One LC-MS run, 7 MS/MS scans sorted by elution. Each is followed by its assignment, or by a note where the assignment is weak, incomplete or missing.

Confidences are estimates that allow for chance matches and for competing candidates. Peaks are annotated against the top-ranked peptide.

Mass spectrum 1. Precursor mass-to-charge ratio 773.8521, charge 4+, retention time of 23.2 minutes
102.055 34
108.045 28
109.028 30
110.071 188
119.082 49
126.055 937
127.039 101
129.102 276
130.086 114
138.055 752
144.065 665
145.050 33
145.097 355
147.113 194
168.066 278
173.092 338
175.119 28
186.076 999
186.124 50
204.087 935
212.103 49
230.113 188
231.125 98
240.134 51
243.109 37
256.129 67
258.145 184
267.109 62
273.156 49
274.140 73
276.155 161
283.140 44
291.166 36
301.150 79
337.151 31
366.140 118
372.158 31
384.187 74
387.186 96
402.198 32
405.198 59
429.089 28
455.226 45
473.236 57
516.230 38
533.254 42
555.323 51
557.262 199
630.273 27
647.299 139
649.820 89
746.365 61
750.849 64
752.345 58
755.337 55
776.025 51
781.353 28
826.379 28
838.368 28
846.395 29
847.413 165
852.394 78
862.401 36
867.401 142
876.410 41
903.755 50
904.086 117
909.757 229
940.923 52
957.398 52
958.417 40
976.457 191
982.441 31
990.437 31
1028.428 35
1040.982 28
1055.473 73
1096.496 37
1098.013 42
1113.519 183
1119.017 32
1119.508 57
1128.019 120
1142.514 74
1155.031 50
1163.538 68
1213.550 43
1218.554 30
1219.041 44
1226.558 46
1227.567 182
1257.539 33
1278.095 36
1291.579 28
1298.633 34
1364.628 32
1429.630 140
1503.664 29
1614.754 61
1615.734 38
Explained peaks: 147.113: y1 +K, 276.155: y2 +E, 405.198: y3 +E, 533.254: y4 +Q, 647.299: y5 +N, 746.365: y6 +V, 847.413: y7 +T, 976.457: y8 +E, 1113.519: y9 +H, 557.262: y9++, 1298.633: y11 +GK, 649.820: y11++, 750.849: y13++ +SD, 1615.734: y14 +D, 1128.019: y21++, 752.345: y21+++, 1163.538: y22++ +A, 776.025: y22+++, 1278.095: y24++ +TQ, 852.394: y24+++, 173.092: b2 +TA, 274.140: b3 +T, 402.198: b4 +Q, 473.236: b5 +A, 1227.567: b13, 1429.630: b15 +SD, 1614.754: b17 +GK, 876.410: b18++ +H, 940.923: b19++ +E, 1040.982: b21++ +TV, 1098.013: b22++ +N, 1226.558: b24++ +QE, 129.102: y1-H2O, 130.086: y1-NH3, 258.145: y2-H2O, 387.186: y3-H2O, 516.230: y4-NH3, 630.273: y5-NH3, 1096.496: y9-NH3, 1119.017: y21-H2O++, 1119.508: y21-NH3++, 1155.031: y22-NH3++, 1218.554: y23-H2O++, 1219.041: y23-NH3++, 256.129: b3-H2O, 384.187: b4-H2O, 455.226: b5-H2O, 867.401: b18-H2O++, 982.441: b20-H2O++, 145.097: a2, 138.055: HexNAc fragment, 144.065: HexNAc fragment, 168.066: HexNAc-2H2O, 186.076: HexNAc-H2O, 204.087: HexNAc, 366.140: HexHexNAc, 909.757: Y0+++, 186.124: int GK, 212.103: int TQ-H2O, 230.113: int TQ, 243.109: int NQ, 267.109: int HE, 283.140: int ATQ-H2O, 301.150: int ATQ, 102.055: immonium E, 110.071: immonium H
ID: TATQAPGRGSQGDSDGKHETVNQEEK plus O-linked sugar of composition HexNAc1Hex1 (+365.132 Da), site not determined
Probability correct: 90%
Neutral mass: 3091.379 Da

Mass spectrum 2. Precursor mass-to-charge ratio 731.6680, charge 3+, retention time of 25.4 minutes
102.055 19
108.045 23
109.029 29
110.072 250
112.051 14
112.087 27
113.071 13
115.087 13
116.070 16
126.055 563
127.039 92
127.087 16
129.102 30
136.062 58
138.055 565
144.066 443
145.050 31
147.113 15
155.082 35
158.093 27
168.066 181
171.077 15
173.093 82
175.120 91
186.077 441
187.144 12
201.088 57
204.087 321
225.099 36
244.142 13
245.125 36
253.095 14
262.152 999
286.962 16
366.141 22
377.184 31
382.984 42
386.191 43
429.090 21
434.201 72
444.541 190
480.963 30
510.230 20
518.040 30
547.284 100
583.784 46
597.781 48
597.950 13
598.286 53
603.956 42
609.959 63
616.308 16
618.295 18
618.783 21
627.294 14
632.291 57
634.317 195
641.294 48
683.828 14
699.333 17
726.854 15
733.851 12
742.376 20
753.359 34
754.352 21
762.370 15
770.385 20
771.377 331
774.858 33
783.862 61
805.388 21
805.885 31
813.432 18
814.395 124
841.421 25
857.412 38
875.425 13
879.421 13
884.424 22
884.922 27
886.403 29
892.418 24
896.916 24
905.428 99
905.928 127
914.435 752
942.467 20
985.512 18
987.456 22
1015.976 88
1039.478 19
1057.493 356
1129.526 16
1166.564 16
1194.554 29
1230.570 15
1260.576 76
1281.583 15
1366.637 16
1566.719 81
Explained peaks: 175.120: y1 +R, 262.152: y2 +S, 434.201: y4 +GD, 547.284: y5 +L, 634.317: y6 +S, 771.377: y7 +H, 386.191: y7++, 886.403: y8 +D, 987.456: y9 +T, 1129.526: y11 +AA, 1230.570: y12 +T, 742.376: y14++ +PR, 814.395: y16++ +SG, 201.088: b2 +AE, 770.385: b8, 841.421: b9 +A, 942.467: b10 +T, 1057.493: b11 +D, 1194.554: b12 +H, 597.781: b12++, 1281.583: b13 +S, 641.294: b13++, 1566.719: b16 +LGD, 783.862: b16++, 158.093: y1-NH3, 244.142: y2-H2O, 245.125: y2-NH3, 616.308: y6-H2O, 754.352: y7-NH3, 733.851: y14-NH3++, 762.370: y15-NH3++, 805.388: y16-H2O++, 805.885: y16-NH3++, 753.359: b8-NH3, 1039.478: b11-H2O, 632.291: b13-H2O++, 774.858: b16-H2O++, 173.093: a2, 1166.564: a12, 138.055: HexNAc fragment, 144.066: HexNAc fragment, 168.066: HexNAc-2H2O, 186.077: HexNAc-H2O, 204.087: HexNAc, 366.141: HexHexNAc, 609.959: Y0+++, 914.435: Y0++, 1015.976: Y1++, 127.087: int GP-CO, 155.082: int GP, 225.099: int HS, 253.095: int DH, 102.055: immonium E, 110.072: immonium H, 112.087: immonium R-NH3, 598.286: b12++ 13C
ID: AESGPRTAATDHSLGDSR and O-linked sugar of composition HexNAc1Hex1 (+365.132 Da), position not fixed by the fragments
Probability correct: 90%
Neutral mass: 2191.982 Da

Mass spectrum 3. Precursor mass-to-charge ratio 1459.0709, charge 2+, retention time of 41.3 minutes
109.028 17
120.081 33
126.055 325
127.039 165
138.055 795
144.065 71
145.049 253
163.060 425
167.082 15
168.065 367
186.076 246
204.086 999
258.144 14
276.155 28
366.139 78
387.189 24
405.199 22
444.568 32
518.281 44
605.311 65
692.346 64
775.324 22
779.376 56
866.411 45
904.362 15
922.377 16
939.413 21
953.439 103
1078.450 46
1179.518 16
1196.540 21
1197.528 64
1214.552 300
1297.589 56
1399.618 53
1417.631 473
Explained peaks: 276.155: y2 +EK, 405.199: y3 +E, 518.281: y4 +L, 605.311: y5 +S, 692.346: y6 +S, 779.376: y7 +S, 866.411: y8 +S, 953.439: y9 +S, 939.413: b9, 258.144: y2-H2O, 387.189: y3-H2O, 922.377: b9-NH3, 138.055: HexNAc fragment, 144.065: HexNAc fragment, 168.065: HexNAc-2H2O, 186.076: HexNAc-H2O, 204.086: HexNAc, 366.139: HexHexNAc, 1214.552: Y0, 1417.631: Y1, 120.081: immonium F
ID: FN(HexNAc2Hex8)SSSSSLEEK
Probability correct: 90%
Chemical formula: C114H185N15O72; Intensity explained: 72%; Organism: Mus musculus; Neutral mass: 2916.127 Da; Residues the ladder does not order: F1-N2, E10-K11

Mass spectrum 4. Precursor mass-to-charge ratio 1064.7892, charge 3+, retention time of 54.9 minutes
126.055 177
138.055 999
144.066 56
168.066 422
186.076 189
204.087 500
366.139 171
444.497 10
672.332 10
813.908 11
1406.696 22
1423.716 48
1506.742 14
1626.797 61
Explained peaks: -
ID: not identified
Neutral mass: 3191.346 Da

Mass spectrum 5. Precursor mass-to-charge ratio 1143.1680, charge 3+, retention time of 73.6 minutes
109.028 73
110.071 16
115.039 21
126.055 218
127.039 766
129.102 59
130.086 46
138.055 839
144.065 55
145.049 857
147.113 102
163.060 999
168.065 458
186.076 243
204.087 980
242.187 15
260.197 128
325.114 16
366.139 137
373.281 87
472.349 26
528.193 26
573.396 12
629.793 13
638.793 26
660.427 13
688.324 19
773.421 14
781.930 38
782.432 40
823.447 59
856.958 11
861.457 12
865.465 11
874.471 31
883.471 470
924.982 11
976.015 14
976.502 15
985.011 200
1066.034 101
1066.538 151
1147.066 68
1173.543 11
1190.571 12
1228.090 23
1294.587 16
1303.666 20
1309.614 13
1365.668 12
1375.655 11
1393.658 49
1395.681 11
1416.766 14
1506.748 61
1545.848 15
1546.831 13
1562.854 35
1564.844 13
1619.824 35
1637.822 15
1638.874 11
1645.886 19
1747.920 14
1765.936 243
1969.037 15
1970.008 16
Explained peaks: 147.113: y1 +K, 260.197: y2 +L, 373.281: y3 +L, 472.349: y4 +V, 573.396: y5 +T, 660.427: y6 +S, 1303.666: b12, 129.102: y1-H2O, 130.086: y1-NH3, 242.187: y2-H2O, 138.055: HexNAc fragment, 144.065: HexNAc fragment, 168.065: HexNAc-2H2O, 186.076: HexNAc-H2O, 204.087: HexNAc, 366.139: HexHexNAc, 528.193: Hex2HexNAc, 781.930: Y0++, 883.471: Y1++, 985.011: Y2++, 1066.034: Y3++, 1147.066: Y4++, 1228.090: Y5++, 1562.854: Y0, 1765.936: Y1, 782.432: Y0++ 13C, 1066.538: Y3++ 13C
ID: TSEALRN(HexNAc2Hex9)MSTVLLK
Probability correct: 90%
Chemical formula: C136H235N21O77S; Intensity explained: 56%; Organism: Mus musculus; Neutral mass: 3426.482 Da; Residues the ladder does not order: T1-M8

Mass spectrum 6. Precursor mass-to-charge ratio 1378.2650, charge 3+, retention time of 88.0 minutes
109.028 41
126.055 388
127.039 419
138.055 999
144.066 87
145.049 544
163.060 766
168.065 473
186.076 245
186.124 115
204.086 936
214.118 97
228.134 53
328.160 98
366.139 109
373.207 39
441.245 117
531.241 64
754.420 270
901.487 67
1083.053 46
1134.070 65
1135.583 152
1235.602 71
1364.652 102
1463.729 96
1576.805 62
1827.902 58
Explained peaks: -
ID: not identified
Neutral mass: 4131.773 Da

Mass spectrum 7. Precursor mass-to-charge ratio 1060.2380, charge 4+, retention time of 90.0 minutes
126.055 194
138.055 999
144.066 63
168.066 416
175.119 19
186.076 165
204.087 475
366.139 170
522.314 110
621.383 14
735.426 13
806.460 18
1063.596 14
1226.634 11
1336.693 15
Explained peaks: -
ID: not identified
Neutral mass: 4236.923 Da

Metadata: The sample is from Mus musculus. The study maps site-specific N-glycoforms across six mouse tissues (kidney, liver, pancreas, spleen, stomach, testis) to compare glycan heterogeneity between tissues. It uses an MS1-based glycopeptide detection method (Glyco-RIDGE). Glycopeptides were desialylated and some were fractionated on reversed-phase (ODS) before LC-MS. Sample details: material: liver. The digest was prepared with trypsin. Instrument of acquisition: LTQ Orbitrap Velos.